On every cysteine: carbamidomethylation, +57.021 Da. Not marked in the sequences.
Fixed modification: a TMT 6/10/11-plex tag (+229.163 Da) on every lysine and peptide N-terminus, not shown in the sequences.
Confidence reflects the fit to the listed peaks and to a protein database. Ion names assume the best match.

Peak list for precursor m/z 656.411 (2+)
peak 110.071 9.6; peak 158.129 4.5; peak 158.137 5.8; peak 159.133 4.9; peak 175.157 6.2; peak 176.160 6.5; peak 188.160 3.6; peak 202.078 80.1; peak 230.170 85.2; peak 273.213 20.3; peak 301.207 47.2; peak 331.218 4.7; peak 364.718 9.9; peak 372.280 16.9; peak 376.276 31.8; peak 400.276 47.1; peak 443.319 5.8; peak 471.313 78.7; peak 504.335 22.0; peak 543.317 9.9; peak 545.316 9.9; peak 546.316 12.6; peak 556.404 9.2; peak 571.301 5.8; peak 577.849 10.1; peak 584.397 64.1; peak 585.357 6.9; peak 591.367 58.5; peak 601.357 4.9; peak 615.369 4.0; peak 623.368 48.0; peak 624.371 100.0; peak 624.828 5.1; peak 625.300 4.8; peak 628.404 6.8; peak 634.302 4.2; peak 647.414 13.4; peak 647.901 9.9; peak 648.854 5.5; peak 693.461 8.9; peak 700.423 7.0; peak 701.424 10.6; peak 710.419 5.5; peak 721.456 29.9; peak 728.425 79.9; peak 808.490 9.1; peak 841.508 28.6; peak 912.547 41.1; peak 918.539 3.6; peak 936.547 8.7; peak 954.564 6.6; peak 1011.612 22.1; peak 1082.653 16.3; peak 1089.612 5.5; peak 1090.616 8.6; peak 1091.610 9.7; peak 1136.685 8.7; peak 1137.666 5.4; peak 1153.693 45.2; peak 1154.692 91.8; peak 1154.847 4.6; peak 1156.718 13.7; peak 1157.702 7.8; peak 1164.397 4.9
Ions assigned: Imm-H = 110.071, tag ion = 230.170, a1 = 273.213, b1 = 301.207, y4++ = 364.718, a2 = 372.280, y1 = 376.276, b2 = 400.276, a3 = 443.319, b3 = 471.313, y2 = 504.335, a4 = 556.404, b4 = 584.397, y3 = 591.367, precursor-NH3++ = 647.901, a5 = 693.461, y4-H2O = 710.419, b5 = 721.456, y4 = 728.425, b6 = 808.490, y5 = 841.508, y6 = 912.547, b7-H2O = 918.539, b7 = 936.547, y7 = 1011.612
Peptide candidates:
1. AVAIHSQK (confidence 99%)
Modified residues: only the fixed ones
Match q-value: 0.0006
Measured neutral mass: 1310.807 Da
Order not shown by the fragments: none

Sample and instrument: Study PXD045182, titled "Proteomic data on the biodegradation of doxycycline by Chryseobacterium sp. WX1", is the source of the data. Origin (species): Chryseobacterium sp. P567. Conditions of this sample: strain: WX1; material: cells; time: 24 h; medium: doxycycline degradation medium. Protease: trypsin. Spectra from Orbitrap Exploris 480, fragmentation method HCD.